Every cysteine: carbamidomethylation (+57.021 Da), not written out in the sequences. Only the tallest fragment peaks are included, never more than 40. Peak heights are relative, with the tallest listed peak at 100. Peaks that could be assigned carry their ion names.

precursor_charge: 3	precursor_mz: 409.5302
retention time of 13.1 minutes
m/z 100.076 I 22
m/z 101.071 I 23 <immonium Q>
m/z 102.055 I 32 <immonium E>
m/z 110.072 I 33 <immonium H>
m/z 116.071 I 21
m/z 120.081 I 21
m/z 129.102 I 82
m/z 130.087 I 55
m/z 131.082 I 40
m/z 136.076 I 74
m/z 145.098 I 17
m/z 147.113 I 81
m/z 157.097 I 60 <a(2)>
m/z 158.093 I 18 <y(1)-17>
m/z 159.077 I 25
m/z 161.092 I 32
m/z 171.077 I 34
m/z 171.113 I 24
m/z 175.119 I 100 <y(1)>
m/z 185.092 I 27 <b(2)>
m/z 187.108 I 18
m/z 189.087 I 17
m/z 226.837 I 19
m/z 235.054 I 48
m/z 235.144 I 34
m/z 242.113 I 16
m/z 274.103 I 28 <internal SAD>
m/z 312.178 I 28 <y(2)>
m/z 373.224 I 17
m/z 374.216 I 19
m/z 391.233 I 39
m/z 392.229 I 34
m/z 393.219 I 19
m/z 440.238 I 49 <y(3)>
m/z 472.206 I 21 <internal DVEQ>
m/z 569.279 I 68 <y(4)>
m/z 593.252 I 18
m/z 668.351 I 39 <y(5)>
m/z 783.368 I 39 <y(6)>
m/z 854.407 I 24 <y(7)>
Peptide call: SPTSADVEQHR
P(correct): 0.99
Mods: none; Formula: C49H79N17O20; Theoretical neutral mass: 1225.5687 Da; Share of listed intensity explained: 42%; Backbone bonds with an ion: 8 of 10; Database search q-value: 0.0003; Neutral mass: 1225.569 Da; Order not shown by the fragments: S1-P2, T3-S4

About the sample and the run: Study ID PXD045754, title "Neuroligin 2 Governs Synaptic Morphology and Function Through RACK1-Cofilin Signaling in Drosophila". The specimen is from Drosophila melanogaster. Recorded for this sample: extract: affinity pull-down. The proteins underwent trypsin digestion. Setup: Q Exactive, HCD.